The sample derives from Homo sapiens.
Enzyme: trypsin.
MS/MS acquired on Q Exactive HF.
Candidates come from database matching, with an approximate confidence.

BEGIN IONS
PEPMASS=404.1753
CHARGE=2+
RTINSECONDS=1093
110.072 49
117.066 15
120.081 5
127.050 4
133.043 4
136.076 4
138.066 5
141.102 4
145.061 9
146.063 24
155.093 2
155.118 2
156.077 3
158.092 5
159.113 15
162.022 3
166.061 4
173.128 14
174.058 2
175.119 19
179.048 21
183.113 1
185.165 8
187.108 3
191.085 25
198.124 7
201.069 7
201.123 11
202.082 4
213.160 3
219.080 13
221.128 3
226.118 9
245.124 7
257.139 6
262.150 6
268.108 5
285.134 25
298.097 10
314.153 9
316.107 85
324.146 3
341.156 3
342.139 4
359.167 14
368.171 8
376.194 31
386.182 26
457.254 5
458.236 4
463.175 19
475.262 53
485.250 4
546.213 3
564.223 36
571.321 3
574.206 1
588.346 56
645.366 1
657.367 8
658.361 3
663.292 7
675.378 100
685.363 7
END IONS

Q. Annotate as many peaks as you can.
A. 179.048: y1+ +C[+57.0215], 316.107: y2+ +H, 463.175: y3+ +F, 564.223: y4+ +T, 663.292: y5+ +V, 145.061: b2+ +GS, 298.097: y2-H2O+, 546.213: y4-H2O+, 127.050: b2-H2O+, 226.118: b3-H2O+, 117.066: a2+, 368.171: int. TFH-H2O, 386.182: int. TFH, 485.250: int. VTFH, 110.072: imm. H, 120.081: imm. F, 133.043: imm. C(cam)

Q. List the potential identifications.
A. GSVTFHC[+57.0215]
Probability: 99%

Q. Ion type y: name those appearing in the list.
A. y1, y2, y3, y4 and y5.

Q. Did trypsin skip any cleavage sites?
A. The peptide contains none.

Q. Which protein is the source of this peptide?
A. Polymeric immunoglobulin receptor (PIGR, P01833), residues 251 to 257.

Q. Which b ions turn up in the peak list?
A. b2.